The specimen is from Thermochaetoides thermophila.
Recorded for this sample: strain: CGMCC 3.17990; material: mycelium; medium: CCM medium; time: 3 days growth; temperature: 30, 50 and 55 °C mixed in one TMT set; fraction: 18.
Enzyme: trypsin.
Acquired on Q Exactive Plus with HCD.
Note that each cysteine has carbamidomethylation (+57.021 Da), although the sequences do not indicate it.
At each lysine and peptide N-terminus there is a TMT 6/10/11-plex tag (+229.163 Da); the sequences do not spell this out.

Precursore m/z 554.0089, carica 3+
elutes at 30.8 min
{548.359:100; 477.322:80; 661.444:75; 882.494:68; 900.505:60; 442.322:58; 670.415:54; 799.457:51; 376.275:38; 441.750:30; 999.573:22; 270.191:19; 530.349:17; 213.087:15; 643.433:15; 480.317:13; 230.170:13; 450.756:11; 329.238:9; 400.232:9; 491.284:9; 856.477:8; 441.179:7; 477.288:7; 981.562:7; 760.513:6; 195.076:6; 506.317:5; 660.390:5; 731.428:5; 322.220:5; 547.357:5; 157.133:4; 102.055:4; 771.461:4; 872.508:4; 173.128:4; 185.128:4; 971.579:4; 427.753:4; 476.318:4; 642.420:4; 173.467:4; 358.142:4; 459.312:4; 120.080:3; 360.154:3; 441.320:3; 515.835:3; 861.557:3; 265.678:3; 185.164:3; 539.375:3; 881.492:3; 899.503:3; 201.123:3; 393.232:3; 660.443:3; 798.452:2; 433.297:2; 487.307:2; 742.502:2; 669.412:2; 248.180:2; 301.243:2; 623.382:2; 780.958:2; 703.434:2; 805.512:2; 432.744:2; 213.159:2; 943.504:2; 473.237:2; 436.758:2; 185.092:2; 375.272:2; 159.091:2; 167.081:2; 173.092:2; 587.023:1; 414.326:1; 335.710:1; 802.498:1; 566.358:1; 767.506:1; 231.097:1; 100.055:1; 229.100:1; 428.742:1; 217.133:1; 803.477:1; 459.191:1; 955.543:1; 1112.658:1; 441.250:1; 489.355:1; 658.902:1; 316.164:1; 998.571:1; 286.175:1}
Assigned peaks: 376.275 -> y1 +K, 477.322 -> y2 +T, 548.359 -> y3 +A, 661.444 -> y4 +L, 760.513 -> y5 +V, 861.557 -> y6 +T, 329.238 -> b1 +V, 442.322 -> b2 +L, 539.375 -> b3 +P, 670.415 -> b4 +M, 799.457 -> b5 +E, 900.505 -> b6 +T, 999.573 -> b7 +V, 1112.658 -> b8 +L, 459.312 -> y2-H2O, 530.349 -> y3-H2O, 265.678 -> y3-H2O²⁺, 643.433 -> y4-H2O, 322.220 -> y4-H2O²⁺, 742.502 -> y5-H2O, 882.494 -> b6-H2O, 981.562 -> b7-H2O, 301.243 -> a1, 414.326 -> a2, 642.420 -> a4, 771.461 -> a5, 872.508 -> a6, 971.579 -> a7, 157.133 -> internal LA-CO, 173.092 -> internal AT, 173.128 -> internal TV-CO, 185.128 -> internal LA, 185.164 -> internal VL-CO, 201.123 -> internal TV, 213.087 -> internal ET-H2O, 213.159 -> internal VL, 229.100 -> internal PM, 231.097 -> internal ET, 286.175 -> internal LAT, 358.142 -> internal PME, 459.191 -> internal PMET, 102.055 -> imm E, 230.170 -> tag ion
Best candidate: VLPMETVLATK (99%)
Elemental formula: C70[13C]8H136N14[15N]2O20S; Calculated mass: 1659.0047 Da; Precursor mass error: +0.1 ppm; Explained intensity: 77%; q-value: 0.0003; From protein: leucine--tRNA ligase (CTHT_0015400, G0S1Z5); Organism: Chaetomium thermophilum